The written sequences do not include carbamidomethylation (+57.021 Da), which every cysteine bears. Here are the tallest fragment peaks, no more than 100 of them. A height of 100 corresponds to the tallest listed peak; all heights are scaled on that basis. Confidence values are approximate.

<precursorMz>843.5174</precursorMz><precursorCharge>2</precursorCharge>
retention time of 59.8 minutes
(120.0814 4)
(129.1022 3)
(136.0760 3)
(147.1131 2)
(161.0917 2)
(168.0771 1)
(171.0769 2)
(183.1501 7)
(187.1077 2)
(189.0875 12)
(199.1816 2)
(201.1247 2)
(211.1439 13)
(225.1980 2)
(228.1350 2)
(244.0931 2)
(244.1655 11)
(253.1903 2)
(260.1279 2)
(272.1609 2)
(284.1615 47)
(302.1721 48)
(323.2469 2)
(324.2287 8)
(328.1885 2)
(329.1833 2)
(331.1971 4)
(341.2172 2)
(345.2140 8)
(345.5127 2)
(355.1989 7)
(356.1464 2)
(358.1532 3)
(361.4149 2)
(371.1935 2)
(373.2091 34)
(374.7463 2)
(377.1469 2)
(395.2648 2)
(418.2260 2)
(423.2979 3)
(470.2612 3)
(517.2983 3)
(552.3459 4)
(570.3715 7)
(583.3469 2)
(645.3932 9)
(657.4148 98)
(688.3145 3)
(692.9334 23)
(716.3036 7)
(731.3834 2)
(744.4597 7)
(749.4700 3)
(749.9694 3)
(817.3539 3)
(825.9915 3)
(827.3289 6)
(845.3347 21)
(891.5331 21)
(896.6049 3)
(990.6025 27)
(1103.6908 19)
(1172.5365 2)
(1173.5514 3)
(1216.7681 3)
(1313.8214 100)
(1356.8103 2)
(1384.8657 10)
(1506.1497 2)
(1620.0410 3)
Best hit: TSLAPIIVFVKVSSPK (confidence 99%)
PTMs: none; Formula: C80H136N18O21; Calculated mass: 1685.0127 Da; Matched intensity: 84%; Bond coverage: 14 of 15; Protein match: Voltage-dependent L-type calcium channel subunit beta-3 (CACNB3, P54284); Residues: 283-298; Organism: Homo sapiens; Observed mass: 1685.020 Da
What each peak is: 120.0814 F immonium, 129.1022 y1-H2O+, 147.1131 y1+, 161.0917 a2+, 171.0769 b2-H2O+, 183.1501 internal PI-CO, 187.1077 internal VS, 189.0875 b2+, 201.1247 internal SL, 211.1439 internal PI, 244.1655 y2+, 272.1609 internal SLA, 284.1615 b3-H2O+, 302.1721 b3+, 324.2287 internal PII, 331.1971 y3+, 345.2140 a4+, 355.1989 b4-H2O+, 371.1935 internal VSSP, 373.2091 b4+, 395.2648 internal LAPI, 418.2260 y4+, 423.2979 internal PIIV, 470.2612 b5+, 517.2983 y5+, 552.3459 y10++, 583.3469 b6+, 645.3932 y6+, 657.4148 y12++, 692.9334 y13++, 744.4597 y7+, 749.4700 y14++, 749.9694 y14++ 13C, 891.5331 y8+, 990.6025 y9+, 1103.6908 y10+, 1216.7681 y11+, 1313.8214 y12+, 1384.8657 y13+

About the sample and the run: The sample originates from Homo sapiens. Proteins were proteolysed with trypsin. The experiment used HCD for fragmentation.